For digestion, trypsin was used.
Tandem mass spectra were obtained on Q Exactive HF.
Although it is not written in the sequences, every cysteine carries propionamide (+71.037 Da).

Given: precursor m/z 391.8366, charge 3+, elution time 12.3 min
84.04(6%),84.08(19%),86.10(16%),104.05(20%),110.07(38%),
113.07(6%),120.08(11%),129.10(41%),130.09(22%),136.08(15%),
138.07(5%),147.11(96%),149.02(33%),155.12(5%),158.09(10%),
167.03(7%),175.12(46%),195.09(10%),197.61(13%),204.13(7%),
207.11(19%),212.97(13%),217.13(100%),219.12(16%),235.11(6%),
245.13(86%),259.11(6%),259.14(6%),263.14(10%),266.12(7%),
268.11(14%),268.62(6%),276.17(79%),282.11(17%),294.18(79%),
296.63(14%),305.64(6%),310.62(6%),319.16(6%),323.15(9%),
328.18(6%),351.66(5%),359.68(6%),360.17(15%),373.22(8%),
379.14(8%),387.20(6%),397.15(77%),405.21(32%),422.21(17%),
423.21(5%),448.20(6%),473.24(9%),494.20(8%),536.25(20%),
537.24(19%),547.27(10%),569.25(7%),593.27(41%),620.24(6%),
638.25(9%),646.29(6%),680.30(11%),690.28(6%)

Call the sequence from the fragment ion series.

With m/z 391.8366 and charge 3+, the precursor has a neutral mass of 1172.488 Da.

Series: y; read from: C-terminus; start: water plus a proton (19.018):
y1 175.12: +156.10 = R
y2 276.17: +101.05 = T
y3 405.21: +129.04 = E
y4 536.25: +131.04 = M
y5 593.27: +57.02 = G
y6 680.30: +87.03 = S
MH+ minus the last y ion: 493.20 = a gap, not read here

The b series is read from the N-terminus and starts from a proton (1.007):
b2 195.09: +194.08 = a gap that could be G + H
b4 397.15: +202.06 = a gap that could be A + M, or D + S
b5 494.20: +97.05 = P
b7 638.25: +144.05 = a gap that could be G + S

Putting the steps together: [194.08][202.06]PSGMETR. This is not a full sequence.

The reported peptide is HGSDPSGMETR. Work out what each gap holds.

HG accounts for the 194.08 gap (calc. 194.080).
SD accounts for the 202.06 gap (calc. 202.059).
Peptide mass: 1172.488 Da (calculated).

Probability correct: 0.99
Peak labels:
y2: 276.17
b4: 397.15
y1: 175.12
y5: 593.27
imm. H: 110.07
y3: 405.21
imm. M: 104.05
y4: 536.25
y6: 680.30
y1-NH3: 158.09
b2: 195.09
b7: 638.25
b5: 494.20
b4-H2O: 379.14
y2-NH3: 259.14
y4++: 268.62
b7-H2O: 620.24
b7-H2O++: 310.62
imm. E-H2O: 84.04
y3-H2O: 387.20